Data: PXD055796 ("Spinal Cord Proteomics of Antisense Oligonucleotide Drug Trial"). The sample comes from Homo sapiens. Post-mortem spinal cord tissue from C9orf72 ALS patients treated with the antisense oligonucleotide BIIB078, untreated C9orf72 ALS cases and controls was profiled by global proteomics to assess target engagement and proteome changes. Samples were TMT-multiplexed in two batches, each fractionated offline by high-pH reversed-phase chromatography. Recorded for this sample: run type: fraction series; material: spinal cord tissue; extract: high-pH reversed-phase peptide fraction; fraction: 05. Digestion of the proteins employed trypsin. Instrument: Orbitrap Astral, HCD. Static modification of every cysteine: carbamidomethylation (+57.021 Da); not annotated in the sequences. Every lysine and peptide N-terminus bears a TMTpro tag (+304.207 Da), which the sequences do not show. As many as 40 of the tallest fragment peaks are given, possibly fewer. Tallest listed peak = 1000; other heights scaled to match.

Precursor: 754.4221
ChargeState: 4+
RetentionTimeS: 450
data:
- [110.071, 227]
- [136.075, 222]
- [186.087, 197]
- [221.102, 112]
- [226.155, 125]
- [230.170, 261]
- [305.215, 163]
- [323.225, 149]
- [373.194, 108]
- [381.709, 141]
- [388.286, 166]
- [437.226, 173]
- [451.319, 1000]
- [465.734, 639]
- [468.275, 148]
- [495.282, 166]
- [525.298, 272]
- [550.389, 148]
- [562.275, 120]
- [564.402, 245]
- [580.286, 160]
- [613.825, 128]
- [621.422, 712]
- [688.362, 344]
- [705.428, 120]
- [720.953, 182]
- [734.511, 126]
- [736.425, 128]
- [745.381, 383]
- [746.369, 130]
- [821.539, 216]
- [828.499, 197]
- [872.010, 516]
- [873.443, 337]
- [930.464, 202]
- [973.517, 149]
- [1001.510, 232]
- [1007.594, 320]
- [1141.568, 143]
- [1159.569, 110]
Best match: YGYGQGAGTLSTDKGESLGIK, very strong, 99%
Formula: C115[13C]21H219N27[15N]6O42 | Matched intensity: 63% | Backbone bonds with an ion: 16 of 20 | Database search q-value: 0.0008 | Measured neutral mass: 3013.659 Da | Cleavage: one end was not made by the enzyme | Order not shown by the fragments: G8-T9, T12-K14, G15-E16
Interpreted peaks:
  451.319 y1
  564.402 y2
  621.422 y3
  734.511 y4
  821.539 y5
  1007.594 y7
  828.499 y10^2
  872.010 y11^2
  468.275 b1
  525.298 b2
  688.362 b3
  745.381 b4
  873.443 b5
  930.464 b6
  1001.510 b7
  1159.569 b9
  1141.568 b9-H2O
  186.087 int GQ
  136.075 immonium Y
  305.215 whole tag